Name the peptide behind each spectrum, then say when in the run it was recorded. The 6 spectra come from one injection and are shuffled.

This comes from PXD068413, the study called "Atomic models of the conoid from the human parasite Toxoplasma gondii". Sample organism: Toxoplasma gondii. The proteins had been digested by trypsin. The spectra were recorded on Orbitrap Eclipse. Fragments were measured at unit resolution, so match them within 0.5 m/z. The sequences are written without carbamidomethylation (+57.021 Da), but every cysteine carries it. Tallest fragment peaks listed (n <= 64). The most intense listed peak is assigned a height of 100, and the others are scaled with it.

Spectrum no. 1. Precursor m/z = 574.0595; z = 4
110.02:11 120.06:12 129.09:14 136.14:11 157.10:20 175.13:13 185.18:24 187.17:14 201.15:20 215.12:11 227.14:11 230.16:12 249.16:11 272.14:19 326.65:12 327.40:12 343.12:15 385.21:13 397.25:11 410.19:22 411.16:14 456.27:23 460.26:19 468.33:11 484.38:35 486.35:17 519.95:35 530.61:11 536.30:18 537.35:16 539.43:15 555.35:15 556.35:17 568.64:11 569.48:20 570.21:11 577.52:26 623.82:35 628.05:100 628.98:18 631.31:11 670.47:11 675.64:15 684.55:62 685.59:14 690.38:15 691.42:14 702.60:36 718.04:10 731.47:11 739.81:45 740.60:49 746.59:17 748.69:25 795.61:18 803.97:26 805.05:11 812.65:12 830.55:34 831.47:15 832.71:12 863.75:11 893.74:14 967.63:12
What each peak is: y(1) = 175.13; y(4) = 460.26; y(6) = 702.60; y(7) = 830.55; y(8) = 967.63; y(8)^2 = 484.38; y(10)^2 = 577.52; y(11)^2 = 628.05; y(12)^2 = 684.55; y(13)^2 = 748.69; y(14)^2 = 812.65; b(2) = 185.18; b(4) = 385.21; b(5) = 456.27; b(6) = 569.48; b(7) = 670.47; y(5)-NH3 = 556.35; a(2) or y(1)-H2O = 157.10; y(9)^2 or b(10)^2 = 519.95; imm. H = 110.02; y(7) iso1 = 831.47
Top hit: LAAEALTQQLTDAHQEIATLR
Confidence in the match: secure, 99%
Retention time: 78.6 min

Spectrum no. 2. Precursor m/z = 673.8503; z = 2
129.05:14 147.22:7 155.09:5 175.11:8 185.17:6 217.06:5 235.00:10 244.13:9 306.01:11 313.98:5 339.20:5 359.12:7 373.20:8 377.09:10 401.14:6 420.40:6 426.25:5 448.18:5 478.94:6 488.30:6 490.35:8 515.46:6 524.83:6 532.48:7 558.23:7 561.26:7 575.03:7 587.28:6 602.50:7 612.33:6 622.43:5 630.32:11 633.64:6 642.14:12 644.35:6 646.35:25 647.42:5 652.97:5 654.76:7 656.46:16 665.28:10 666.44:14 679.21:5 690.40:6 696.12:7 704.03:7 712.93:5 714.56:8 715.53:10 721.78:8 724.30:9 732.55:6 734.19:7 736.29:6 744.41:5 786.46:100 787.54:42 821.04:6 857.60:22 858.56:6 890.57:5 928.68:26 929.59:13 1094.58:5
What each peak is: y(1) = 175.11; y(3) = 373.20; y(7) = 786.46; y(8) = 857.60; y(9) = 928.68; b(2) = 185.17; b(5) = 490.35; b(6) = 561.26; b(8) = 715.53; b(4)-H2O = 401.14; a(3) = 244.13; p-H2O^2 = 665.28; y(7) iso1 = 787.54; y(8) iso1 = 858.56; y(9) iso1 = 929.59
Top hit: LASM[Oxidation]AAPGCVVVR
Confidence in the match: secure, 99%
Retention time: 33.2 min

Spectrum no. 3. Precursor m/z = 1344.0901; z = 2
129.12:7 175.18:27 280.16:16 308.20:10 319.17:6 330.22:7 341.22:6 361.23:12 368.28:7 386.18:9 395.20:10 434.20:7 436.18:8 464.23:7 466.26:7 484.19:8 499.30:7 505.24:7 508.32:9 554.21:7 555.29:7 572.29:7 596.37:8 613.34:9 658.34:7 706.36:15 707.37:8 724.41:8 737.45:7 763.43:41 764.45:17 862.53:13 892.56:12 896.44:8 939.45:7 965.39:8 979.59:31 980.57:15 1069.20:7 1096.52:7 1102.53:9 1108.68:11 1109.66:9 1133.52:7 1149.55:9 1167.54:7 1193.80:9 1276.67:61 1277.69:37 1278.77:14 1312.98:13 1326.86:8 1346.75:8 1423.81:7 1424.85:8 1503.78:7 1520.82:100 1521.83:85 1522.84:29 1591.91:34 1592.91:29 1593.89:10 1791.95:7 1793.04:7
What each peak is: y(1) = 175.18; y(3) = 361.23; y(4) = 508.32; y(7) = 763.43; y(8) = 892.56; y(9) = 979.59; y(10) = 1108.68; y(12) = 1276.67; y(13) = 1423.81; y(14) = 1520.82; y(15) = 1591.91; y(17) = 1791.95; b(2) = 308.20; b(3) = 395.20; b(6) = 596.37; b(7) = 724.41; b(9) = 896.44; b(11) = 1096.52; b(12) = 1167.54; y(14)-NH3 = 1503.78; b(4)-H2O = 464.23; b(10)-H2O = 965.39; b(12)-H2O = 1149.55; a(2) = 280.16; b(7)-H2O or y(6) = 706.36; y(7) iso1 = 764.45; y(9) iso1 = 980.57; y(10) iso1 = 1109.66; y(12) iso1 = 1277.69; y(14) iso1 = 1521.83; y(15) iso1 = 1592.91; y(17) iso1 = 1793.04
Top hit: CFSSGGQGDSLAPFPAESEGPTFADR
Confidence in the match: secure, 99%
Retention time: 77.0 min

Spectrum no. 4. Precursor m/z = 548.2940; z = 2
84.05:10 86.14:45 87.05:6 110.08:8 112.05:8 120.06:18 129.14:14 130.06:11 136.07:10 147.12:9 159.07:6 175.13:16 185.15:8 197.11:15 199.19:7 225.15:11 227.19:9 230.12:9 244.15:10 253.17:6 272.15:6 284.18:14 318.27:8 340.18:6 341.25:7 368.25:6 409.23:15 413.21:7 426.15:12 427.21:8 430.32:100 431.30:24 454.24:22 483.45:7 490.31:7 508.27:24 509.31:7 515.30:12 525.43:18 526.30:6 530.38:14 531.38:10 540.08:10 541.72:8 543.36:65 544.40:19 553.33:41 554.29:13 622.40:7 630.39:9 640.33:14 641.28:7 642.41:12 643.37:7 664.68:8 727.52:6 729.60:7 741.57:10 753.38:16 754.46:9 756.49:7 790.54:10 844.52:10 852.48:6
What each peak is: y(1) = 175.13; y(4) = 430.32; y(5) = 543.36; y(5)^2 = 272.15; y(6) = 642.41; y(7) = 756.49; b(1) = 112.05; b(2) = 225.15; b(3) = 340.18; b(4) = 454.24; b(5) = 553.33; y(2)-H2O = 244.15; y(4)-NH3 = 413.21; a(1) = 84.05; a(2) = 197.11; a(4) = 426.15; imm. L/I = 86.14; y(4) iso1 = 431.30; y(5) iso1 = 544.40; b(5) iso1 = 554.29; y(6) iso1 = 643.37
Top hit: [Gln->pyro-Glu]-QIDNVLPASR
Confidence in the match: secure, 99%
Retention time: 65.0 min

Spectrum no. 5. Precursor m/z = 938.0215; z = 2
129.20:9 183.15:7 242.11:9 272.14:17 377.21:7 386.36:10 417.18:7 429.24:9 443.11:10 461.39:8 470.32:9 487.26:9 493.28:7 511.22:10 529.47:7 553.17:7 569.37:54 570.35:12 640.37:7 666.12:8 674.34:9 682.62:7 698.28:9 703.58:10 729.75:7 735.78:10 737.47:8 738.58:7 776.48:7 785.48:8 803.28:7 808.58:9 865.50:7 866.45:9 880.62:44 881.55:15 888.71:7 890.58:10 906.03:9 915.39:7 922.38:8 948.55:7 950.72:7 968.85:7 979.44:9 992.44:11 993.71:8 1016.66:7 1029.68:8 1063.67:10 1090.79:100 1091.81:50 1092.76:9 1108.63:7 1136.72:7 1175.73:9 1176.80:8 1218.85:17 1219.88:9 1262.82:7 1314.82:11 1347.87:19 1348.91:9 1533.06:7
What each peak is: y(2) = 272.14; y(5) = 569.37; y(6) = 682.62; y(8) = 880.62; y(9) = 993.71; y(10) = 1090.79; y(11) = 1218.85; y(12) = 1347.87; y(12)^2 = 674.34; y(14) = 1533.06; y(17)^2 = 888.71; b(3) = 242.11; b(8) = 785.48; y(15)-H2O^2 = 808.58; b(6)-NH3 = 511.22; b(7)-NH3 = 640.37; b(9)-NH3 = 865.50; b(12)-H2O = 1175.73; y(5) iso1 = 570.35; y(8) iso1 = 881.55; y(10) iso1 = 1091.81; y(11) iso1 = 1219.88; y(12) iso1 = 1348.91
Top hit: VAATGQEQPLPTLPSLPR
Confidence in the match: secure, 99%
Retention time: 74.0 min

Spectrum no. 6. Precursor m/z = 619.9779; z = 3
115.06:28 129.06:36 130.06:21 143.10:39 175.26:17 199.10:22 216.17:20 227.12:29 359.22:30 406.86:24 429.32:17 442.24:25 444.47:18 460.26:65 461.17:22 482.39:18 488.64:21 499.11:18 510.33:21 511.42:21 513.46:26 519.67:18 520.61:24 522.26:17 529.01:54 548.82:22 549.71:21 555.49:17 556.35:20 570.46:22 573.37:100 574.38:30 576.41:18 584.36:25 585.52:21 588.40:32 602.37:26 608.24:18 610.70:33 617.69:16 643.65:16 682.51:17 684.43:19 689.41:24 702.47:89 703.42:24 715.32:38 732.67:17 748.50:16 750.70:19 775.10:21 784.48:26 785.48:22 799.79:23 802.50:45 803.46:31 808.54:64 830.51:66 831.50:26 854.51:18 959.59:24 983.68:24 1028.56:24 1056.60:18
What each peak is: y(1) = 175.26; y(4) = 460.26; y(5) = 573.37; y(6) = 702.47; y(7) = 830.51; y(8) = 959.59; y(9) = 1056.60; y(9)^2 = 529.01; b(2) = 143.10; b(6) = 602.37; b(7) = 715.32; b(8) = 802.50; b(10) = 1028.56; b(12)^2 = 643.65; y(4)-H2O = 442.24; y(5)-NH3 = 556.35; y(6)-H2O = 684.43; b(6)-H2O = 584.36; y(3) or b(4) = 359.22; y(13)^2 or b(14)^2 = 750.70; y(4) iso1 = 461.17; y(5) iso1 = 574.38; y(6) iso1 = 703.42; y(7) iso1 = 831.50
Top hit: AAESKDISPEQELTSPR
Confidence in the match: secure, 99%
Retention time: 33.4 min